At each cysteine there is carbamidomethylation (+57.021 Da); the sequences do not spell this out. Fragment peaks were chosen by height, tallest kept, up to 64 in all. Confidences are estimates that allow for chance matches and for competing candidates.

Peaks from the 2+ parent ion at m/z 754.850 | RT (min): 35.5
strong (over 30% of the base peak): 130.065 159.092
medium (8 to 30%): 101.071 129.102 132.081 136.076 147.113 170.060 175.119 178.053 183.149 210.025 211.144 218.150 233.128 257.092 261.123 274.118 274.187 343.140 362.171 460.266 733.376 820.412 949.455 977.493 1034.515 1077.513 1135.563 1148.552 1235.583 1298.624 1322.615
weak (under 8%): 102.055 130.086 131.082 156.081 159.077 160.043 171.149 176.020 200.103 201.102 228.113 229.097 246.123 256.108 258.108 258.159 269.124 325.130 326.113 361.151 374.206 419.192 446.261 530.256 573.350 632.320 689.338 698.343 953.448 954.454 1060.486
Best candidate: WSSAQESCIWVR [confident]
Mods: only the fixed ones
Monoisotopic mass: 1507.6878 Da
Share of listed intensity explained: 50%
Bond coverage: 11 of 11
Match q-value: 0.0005
Order taken from the database: none
Marked peaks:
175.12 → y1
274.19 → y2
460.27 → y3
573.35 → y4
733.38 → y5
820.41 → y6
949.46 → y7
1077.51 → y8
1148.55 → y9
1235.58 → y10
1322.62 → y11
274.12 → b2
361.15 → b3
1060.49 → y8-NH3
530.26 → y8-H2O²⁺
256.11 → b2-H2O
343.14 → b3-H2O
246.12 → a2
131.08 → internal-SA-CO
159.08 → internal-SA
200.10 → internal-AQ
258.11 → internal-QE
101.07 → imm. Q
102.06 → imm. E
159.09 → imm. W
Likely co-fragmented peptide: IPYTGPFTADEVAK, 2+, precursor 754.88. Ions: y1 147.11, b2 211.14, y2 218.15, b3 374.21, y4 446.26, y6 632.32, y9 977.49, y10 1034.52, y11 1135.56, y12 1298.62

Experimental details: The sample was sourced from Macrostomum lignano. Recorded for this sample: strain: DV1; material: adhesive footprints. Digest: trypsin. The instrument was Q Exactive, and the fragmentation method was HCD.